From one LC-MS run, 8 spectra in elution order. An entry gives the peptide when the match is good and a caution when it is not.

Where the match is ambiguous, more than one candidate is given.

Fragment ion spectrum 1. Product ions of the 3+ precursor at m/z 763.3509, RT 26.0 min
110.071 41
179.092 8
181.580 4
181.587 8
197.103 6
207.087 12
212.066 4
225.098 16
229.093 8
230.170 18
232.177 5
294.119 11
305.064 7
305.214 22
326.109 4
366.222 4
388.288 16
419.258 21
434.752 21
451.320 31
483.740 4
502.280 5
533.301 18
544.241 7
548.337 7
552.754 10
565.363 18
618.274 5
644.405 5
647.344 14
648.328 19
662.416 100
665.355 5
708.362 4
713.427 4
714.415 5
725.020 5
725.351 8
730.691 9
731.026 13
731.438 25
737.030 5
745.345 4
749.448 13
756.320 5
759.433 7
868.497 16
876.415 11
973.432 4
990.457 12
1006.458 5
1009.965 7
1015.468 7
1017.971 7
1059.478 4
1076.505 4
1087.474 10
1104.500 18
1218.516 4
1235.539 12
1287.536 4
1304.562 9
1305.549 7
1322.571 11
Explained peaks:
y1+ +K[TMTpro]	451.320
y2+ +N	565.363
y3+ +P	662.416
y4+ +S	749.448
b1+ +[TMTpro]-N	419.258
b2+ +N	533.301
b3+ +N[Deamidated]	648.328
b5+ +NN	876.415
b6+ +N	990.457
b7+ +N	1104.500
b8+ +M	1235.539
y2-NH3+	548.337
y3-H2O+	644.405
y4-H2O+	731.438
y4-H2O++	366.222
y5-H2O+	868.497
y5-H2O++	434.752
b4-NH3+	745.345
b6-NH3+	973.432
b7-NH3+	1087.474
b8-NH3+	1218.516
b9-H3PO4+	1304.562
a7+	1076.505
precursor-H3PO4+++	730.691
int HS-CO	197.103
int HS-H2O	207.087
int HS	225.098
int NN	229.093
int S[Phospho]H	305.064
immonium H	110.071
cleaved tag	305.214
precursor-H3PO4+++ 13C	731.026
ID: [TMTpro]-NNN[Deamidated]NNNNMS[Phospho]HSPNK[TMTpro]
Probability: 0.45
Lower-ranked matches: [TMTpro]-NNNN[Deamidated]NNNMS[Phospho]HSPNK[TMTpro] [0.20]; [TMTpro]-NNNNN[Deamidated]NNMS[Phospho]HSPNK[TMTpro] [0.10]
Neutral mass: 2287.031 Da

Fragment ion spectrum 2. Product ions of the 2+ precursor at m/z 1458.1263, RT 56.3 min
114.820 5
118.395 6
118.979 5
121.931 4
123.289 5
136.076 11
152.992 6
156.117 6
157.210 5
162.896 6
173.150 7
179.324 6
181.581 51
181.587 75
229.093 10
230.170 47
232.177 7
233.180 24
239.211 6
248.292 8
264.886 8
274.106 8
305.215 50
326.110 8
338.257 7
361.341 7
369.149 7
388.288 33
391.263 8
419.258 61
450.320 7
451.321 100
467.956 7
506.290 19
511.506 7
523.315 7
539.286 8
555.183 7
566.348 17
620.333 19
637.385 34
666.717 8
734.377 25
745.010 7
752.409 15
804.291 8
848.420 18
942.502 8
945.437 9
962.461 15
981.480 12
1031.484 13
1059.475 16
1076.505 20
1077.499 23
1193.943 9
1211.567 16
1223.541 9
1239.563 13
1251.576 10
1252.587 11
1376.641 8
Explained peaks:
y1+ +K[TMTpro]	451.321
y2+ +D	566.348
y3+ +A	637.385
y4+ +D	752.409
y6+ +ND	981.480
b1+ +[TMTpro]-N	419.258
b2+ +S	506.290
b3+ +N	620.333
b4+ +N	734.377
b5+ +N	848.420
b6+ +N	962.461
b7+ +N	1076.505
b8+ +Y	1239.563
y9-H3PO4+	1251.576
b6-NH3+	945.437
b7-NH3+	1059.475
a1+	391.263
a8+	1211.567
int NN	229.093
immonium Y	136.076
cleaved tag	305.215
y9-H3PO4+ 13C	1252.587
ID: [TMTpro]-NSNNNNNYYYSNS[Phospho]NDDADK[TMTpro] picked at isotope +1
Probability: 0.50
Lower-ranked matches: [TMTpro]-NSNNNNNYYYS[Phospho]NSNDDADK[TMTpro] picked at isotope +1 [0.45]
Localization is not certain.
Protein: Uncharacterized protein (PF3D7_1358200, C0H5I8) | Taxon: Plasmodium falciparum | Neutral mass: 2914.238 Da (M+1 peak)

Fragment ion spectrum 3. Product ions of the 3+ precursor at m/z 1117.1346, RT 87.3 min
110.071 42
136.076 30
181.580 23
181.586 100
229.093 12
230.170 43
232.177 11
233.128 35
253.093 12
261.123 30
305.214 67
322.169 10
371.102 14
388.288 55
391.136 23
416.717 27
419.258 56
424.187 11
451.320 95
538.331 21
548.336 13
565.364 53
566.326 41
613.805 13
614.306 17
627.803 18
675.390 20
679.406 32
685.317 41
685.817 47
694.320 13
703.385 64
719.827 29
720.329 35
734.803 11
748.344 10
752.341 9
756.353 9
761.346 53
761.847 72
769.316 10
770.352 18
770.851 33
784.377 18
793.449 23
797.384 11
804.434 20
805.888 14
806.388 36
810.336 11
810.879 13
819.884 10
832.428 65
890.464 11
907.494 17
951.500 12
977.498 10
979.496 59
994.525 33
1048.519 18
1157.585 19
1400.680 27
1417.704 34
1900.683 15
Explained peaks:
y1+ +K[TMTpro]	451.320
y2+ +N	565.364
y3+ +N	679.406
y4+ +N	793.449
y5+ +N	907.494
y6+ +S	994.525
y7+ +Y	1157.585
y9+ +PY	1417.704
b1+ +[TMTpro]-N	419.258
b2+ +F	566.326
b3+ +H	703.385
b4+ +E	832.428
b4++	416.717
b5+ +F	979.496
y2-NH3+	548.336
y5-NH3+	890.464
y6-NH3+	977.498
y9-NH3+	1400.680
b6-H3PO4+	1048.519
b9-H3PO4++	694.320
b9-NH3++	734.803
a2+	538.331
a3+	675.390
a4+	804.434
a5+	951.500
int NN	229.093
int PY-CO	233.128
int HD	253.093
int PY	261.123
int PYY	424.187
immonium H	110.071
immonium Y	136.076
cleaved tag	305.214
ID: [TMTpro]-NFHEFS[Phospho]SHDS[Phospho]T[Phospho]VPYYSNNNNK[TMTpro]
Probability: 0.45
Lower-ranked matches: [TMTpro]-NFHEFSS[Phospho]HDS[Phospho]T[Phospho]VPYYSNNNNK[TMTpro] [0.40]; [TMTpro]-NFHEFS[Phospho]S[Phospho]HDS[Phospho]TVPYYSNNNNK[TMTpro] [0.05]
Localization is not certain.
Protein: Clathrin heavy chain (PF3D7_1219100, Q8I5L6) | Taxon: Plasmodium falciparum | Neutral mass: 3348.382 Da

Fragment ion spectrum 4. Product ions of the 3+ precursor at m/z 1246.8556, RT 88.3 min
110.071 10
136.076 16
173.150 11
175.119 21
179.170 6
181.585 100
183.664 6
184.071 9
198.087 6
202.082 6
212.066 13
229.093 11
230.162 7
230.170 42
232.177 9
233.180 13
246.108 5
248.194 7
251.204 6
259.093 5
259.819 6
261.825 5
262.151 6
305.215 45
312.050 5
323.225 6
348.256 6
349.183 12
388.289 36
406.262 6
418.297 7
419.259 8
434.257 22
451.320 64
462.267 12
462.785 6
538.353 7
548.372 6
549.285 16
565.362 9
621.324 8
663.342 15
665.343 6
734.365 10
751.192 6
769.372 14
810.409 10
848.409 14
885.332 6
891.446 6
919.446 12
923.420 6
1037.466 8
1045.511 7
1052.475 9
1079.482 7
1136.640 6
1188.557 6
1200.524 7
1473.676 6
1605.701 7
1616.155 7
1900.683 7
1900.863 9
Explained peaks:
y1+ +R	175.119
y2+ +S	262.151
y3+ +S	349.183
y4+ +L	462.267
y6+ +SN	663.342
y7+ +F	810.409
b1+ +[TMTpro]-E	434.257
b2+ +D	549.285
b4+ +AN	734.365
b5+ +N	848.409
b6+ +A	919.446
b7+ +C[Carbamidomethyl]	1079.482
a1+	406.262
a6+	891.446
int SGT	246.108
cleaved tag	305.215
ID: [TMTpro]-EDANNAC[Carbamidomethyl]T[Phospho]NNNNNNNTSSGTSNSFFSNLSSR picked at isotope +2
Probability: 0.20
Lower-ranked matches: [TMTpro]-EDANNAC[Carbamidomethyl]TNNNNNNNTS[Phospho]SGTSNSFFSNLSSR picked at isotope +2 [0.10]; [TMTpro]-EDANNAC[Carbamidomethyl]TNNNNNNNTSSGTSNS[Phospho]FFSNLSSR picked at isotope +2 [0.10]; [TMTpro]-EDANNAC[Carbamidomethyl]TNNNNNNNTSSGTS[Phospho]NSFFSNLSSR picked at isotope +2 [0.10]
Localization is not certain.
Neutral mass: 3737.545 Da (M+2 peak)

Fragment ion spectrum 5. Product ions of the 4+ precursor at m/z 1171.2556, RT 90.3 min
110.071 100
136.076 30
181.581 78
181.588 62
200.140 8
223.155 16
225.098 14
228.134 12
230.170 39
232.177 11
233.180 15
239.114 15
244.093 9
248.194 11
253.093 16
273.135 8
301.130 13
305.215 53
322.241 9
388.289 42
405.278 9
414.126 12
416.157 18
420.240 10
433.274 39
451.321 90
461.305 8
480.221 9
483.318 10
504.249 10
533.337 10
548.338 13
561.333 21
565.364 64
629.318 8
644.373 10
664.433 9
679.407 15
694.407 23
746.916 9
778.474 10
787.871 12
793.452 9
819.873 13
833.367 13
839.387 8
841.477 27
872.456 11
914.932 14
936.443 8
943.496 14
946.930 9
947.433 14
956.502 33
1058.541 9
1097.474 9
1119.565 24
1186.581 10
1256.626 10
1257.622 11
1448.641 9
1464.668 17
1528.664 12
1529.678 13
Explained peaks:
y1+ +K[TMTpro]	451.321
y2+ +N	565.364
y3+ +E	694.407
y4+ +F	841.477
y5+ +D	956.502
y6+ +Y	1119.565
y7+ +H	1256.626
b1+ +[TMTpro]-Q	433.274
b2+ +Q	561.333
b10+	1528.664
b11++ +H	833.367
b13++ +IN	946.930
y2-NH3+	548.338
b3-CH4SO+	644.373
b5-CH4SO+	872.456
b6-CH4SO+	943.496
b8-CH4SO+	1186.581
b10-CH4SO+	1464.668
a1+	405.278
a2+	533.337
int IN-CO	200.140
int DH-CO	225.098
int IN	228.134
int TH	239.114
int NE	244.093
int DH	253.093
int HY-CO	273.135
int HY	301.130
int YDH	416.157
int DHIN	480.221
immonium H	110.071
immonium Y	136.076
cleaved tag	305.215
b13++ 13C	947.433
y7+ 13C	1257.622
b10+ 13C	1529.678
ID: [TMTpro]-QQM[Oxidation]NNANEYDHININY[Phospho]DSNDEC[Carbamidomethyl]LETHYDFENK[TMTpro]
Probability: 0.35
Lower-ranked matches: [TMTpro]-QQM[Oxidation]NNANEYDHININYDS[Phospho]NDEC[Carbamidomethyl]LETHYDFENK[TMTpro] [0.30]; [TMTpro]-QQM[Oxidation]NNANEYDHININYDSNDEC[Carbamidomethyl]LET[Phospho]HYDFENK[TMTpro] [0.20]
Localization is not certain.
Protein: SNARE associated Golgi protein, putative (PF3D7_1365700, Q8ID52) | Taxon: Plasmodium falciparum | Neutral mass: 4680.993 Da

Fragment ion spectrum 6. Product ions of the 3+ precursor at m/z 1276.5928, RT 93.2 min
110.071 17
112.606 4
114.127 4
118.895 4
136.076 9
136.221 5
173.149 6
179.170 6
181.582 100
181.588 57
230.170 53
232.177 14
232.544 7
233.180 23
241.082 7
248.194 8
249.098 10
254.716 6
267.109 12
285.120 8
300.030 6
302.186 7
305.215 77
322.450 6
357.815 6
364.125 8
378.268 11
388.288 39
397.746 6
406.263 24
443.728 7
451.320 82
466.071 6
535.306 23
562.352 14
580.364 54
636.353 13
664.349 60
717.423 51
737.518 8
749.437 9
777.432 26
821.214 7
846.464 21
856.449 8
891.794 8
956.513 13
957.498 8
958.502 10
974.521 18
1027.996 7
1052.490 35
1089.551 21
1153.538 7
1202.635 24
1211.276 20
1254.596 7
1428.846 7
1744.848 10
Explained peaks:
y1+ +K[TMTpro]	451.320
y2+ +E	580.364
y3+ +H	717.423
y4+ +E	846.464
y5+ +Q	974.521
y6+ +D	1089.551
y7+ +I	1202.635
b1+ +[TMTpro]-T	406.263
b2+ +E	535.306
b3+ +E	664.349
b4+ +I	777.432
b6+ +C[Carbamidomethyl]D	1052.490
b7+ +T	1153.538
b8+ +T	1254.596
y2-H2O+	562.352
y5-H2O+	956.513
y5-NH3+	957.498
a1+	378.268
a3+	636.353
a4+	749.437
int EH-H2O	249.098
int EH	267.109
immonium H	110.071
cleaved tag	305.215
y5-NH3+ 13C	958.502
ID: [TMTpro]-TEEIC[Carbamidomethyl]DTTK[TMTpro]S[Phospho]DNS[Phospho]FLDIDQEHEK[TMTpro] picked at isotope +1
Probability: 0.65
Lower-ranked matches: [TMTpro]-TEEIC[Carbamidomethyl]DTT[Phospho]K[TMTpro]S[Phospho]DNSFLDIDQEHEK[TMTpro] picked at isotope +1 [0.15]; [TMTpro]-TEEIC[Carbamidomethyl]DTT[Phospho]K[TMTpro]SDNS[Phospho]FLDIDQEHEK[TMTpro] picked at isotope +1 [0.10]
Localization is not certain.
Protein: Uncharacterized protein (PF3D7_0507800, Q8I425) | Taxon: Plasmodium falciparum | Neutral mass: 3826.757 Da (M+1 peak)

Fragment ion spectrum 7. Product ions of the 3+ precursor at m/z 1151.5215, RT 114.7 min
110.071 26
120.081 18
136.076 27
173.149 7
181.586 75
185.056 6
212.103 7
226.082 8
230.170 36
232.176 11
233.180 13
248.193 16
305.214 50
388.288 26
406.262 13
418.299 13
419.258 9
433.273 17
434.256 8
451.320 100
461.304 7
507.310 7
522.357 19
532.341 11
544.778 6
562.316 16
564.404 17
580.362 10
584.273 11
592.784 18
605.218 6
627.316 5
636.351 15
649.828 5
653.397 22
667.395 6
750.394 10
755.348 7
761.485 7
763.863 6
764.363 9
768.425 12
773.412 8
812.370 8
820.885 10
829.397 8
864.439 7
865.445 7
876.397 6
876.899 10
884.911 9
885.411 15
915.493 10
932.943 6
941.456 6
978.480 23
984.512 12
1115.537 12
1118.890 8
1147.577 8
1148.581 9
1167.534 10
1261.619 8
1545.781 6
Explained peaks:
y1+ +K[TMTpro]	451.320
y2+ +A	522.357
y3+ +M	653.397
y4+ +D	768.425
y5+ +F	915.493
b1+ +[TMTpro]-T	406.262
b2+ +T	507.310
b3+ +E	636.351
b4+ +N	750.394
b5+ +N	864.439
b6+ +N	978.480
b7+ +H	1115.537
y6-H3PO4+	984.512
y7-H3PO4+	1147.577
y8-H3PO4+	1261.619
y12-H3PO4++	865.445
b8-H3PO4++	592.784
b11-H3PO4++	763.863
b12-H3PO4++	820.885
b13-H3PO4++	884.911
b14-H3PO4++	941.456
immonium H	110.071
immonium F	120.081
immonium Y	136.076
cleaved tag	305.214
b11-H3PO4++ 13C	764.363
b13-H3PO4++ 13C	885.411
y7-H3PO4+ 13C	1148.581
ID: [TMTpro]-TTENNNHS[Phospho]LNDNQLLNYS[Phospho]FDMAK[TMTpro] picked at isotope +1
Probability: 0.99
Protein: Phospholipid-transporting ATPase, putative (PF3D7_1223400, Q8I5I3) | Taxon: Plasmodium falciparum | Neutral mass: 3451.543 Da (M+1 peak)

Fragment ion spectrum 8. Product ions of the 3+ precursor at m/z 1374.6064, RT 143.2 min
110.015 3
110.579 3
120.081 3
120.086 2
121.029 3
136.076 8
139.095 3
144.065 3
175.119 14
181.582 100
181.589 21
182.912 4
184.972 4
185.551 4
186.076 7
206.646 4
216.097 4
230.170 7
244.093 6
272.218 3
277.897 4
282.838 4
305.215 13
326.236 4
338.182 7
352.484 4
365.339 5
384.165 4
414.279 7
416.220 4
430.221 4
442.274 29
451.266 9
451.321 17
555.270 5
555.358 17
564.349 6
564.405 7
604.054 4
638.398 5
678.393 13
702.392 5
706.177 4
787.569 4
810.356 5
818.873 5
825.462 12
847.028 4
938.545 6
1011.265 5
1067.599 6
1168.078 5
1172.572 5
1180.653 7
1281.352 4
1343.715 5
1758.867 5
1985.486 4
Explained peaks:
y1+ +R	175.119
y2+ +Y	338.182
y3+ +L	451.266
y4+ +L	564.349
y5+ +N	678.393
y6+ +F	825.462
y7+ +L	938.545
y9+ +NQ	1180.653
y10+ +Y	1343.715
b1+ +[TMTpro]-H	442.274
b2+ +I	555.358
b3+ +M[Oxidation]	702.392
b4++ +E	416.220
b6++ +YD	555.270
b3-CH4SO+	638.398
b11-H3PO4++	818.873
a1+	414.279
immonium F	120.081
immonium Y	136.076
cleaved tag	305.215
ID: [TMTpro]-HIM[Oxidation]EYDNS[Phospho]ENTIDDLSEEENYNQLFNLLYR
Probability: 0.50
Lower-ranked matches: [TMTpro]-HIM[Oxidation]EYDNSENT[Phospho]IDDLSEEENYNQLFNLLYR [0.30]; [TMTpro]-HIM[Oxidation]EYDNSENTIDDLS[Phospho]EEENYNQLFNLLYR [0.15]
Localization is not certain.
Protein: Plasmodium RESA N-terminal domain-containing protein (PF3D7_1102500, Q8IIX5) | Taxon: Plasmodium falciparum | Neutral mass: 4120.797 Da

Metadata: Species sampled: Plasmodium falciparum 3D7. Saponin-lysed schizonts, urea extraction, LysC/trypsin digestion, TMTpro 18-plex labelling, SMOAC (TiO2 and Fe-NTA) phosphopeptide enrichment, high-pH reversed-phase fractionation; nanoLC on 50 cm EASY-Spray column, Orbitrap DDA with HCD MS2 and SPS MS3. Recorded for this sample: strain: 3D7; material: schizonts; treatment: compound 2 for 2 h then washout for 15 min; extract: phosphopeptides (SMOAC TiO2 and Fe-NTA), high pH reversed-phase fraction; tmt mix: PKG-GFP control, pkg T695A and pkg T695E lines (rapamycin treated), 3 biological x 2 technical replicates; fraction: 4. Digest: trypsin. Note that the data were acquired on Orbitrap Eclipse with HCD fragmentation.